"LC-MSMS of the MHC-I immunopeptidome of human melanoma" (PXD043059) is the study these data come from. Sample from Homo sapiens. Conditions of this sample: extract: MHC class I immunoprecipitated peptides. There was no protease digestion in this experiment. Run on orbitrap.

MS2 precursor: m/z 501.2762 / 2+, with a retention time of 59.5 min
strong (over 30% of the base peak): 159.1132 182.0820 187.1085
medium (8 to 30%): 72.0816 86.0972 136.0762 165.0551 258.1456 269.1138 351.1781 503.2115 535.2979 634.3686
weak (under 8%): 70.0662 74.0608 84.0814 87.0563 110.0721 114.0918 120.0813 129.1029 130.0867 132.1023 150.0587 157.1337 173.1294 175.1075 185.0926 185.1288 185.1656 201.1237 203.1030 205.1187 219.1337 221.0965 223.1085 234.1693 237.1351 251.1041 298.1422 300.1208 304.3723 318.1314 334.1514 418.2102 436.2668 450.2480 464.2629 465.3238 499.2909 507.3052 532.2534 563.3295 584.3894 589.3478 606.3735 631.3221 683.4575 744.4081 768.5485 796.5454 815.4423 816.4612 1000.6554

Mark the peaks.
182.0820 is y1 +Y, 418.2102 is y3 +HV, 532.2534 is y4 +N, 631.3221 is y5 +V, 744.4081 is y6 +L, 815.4423 is y7 +A, 187.1085 is b2 +SV, 258.1456 is b3 +A, 159.1132 is a2, 157.1337 is int AL-CO, 185.1288 is int AL, 237.1351 is int HV, 351.1781 is int VNH, 450.2480 is int VNHV, 464.2629 is int LVNH, 72.0816 is Imm-V, 86.0972 is Imm-L/I, 87.0563 is Imm-N, 110.0721 is Imm-H, 136.0762 is Imm-Y

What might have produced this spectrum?
- SVALVNHVY (confidence 0.99)

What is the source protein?
Kelch-like protein 8 (KLHL8, Q9P2G9), residues 455 to 463.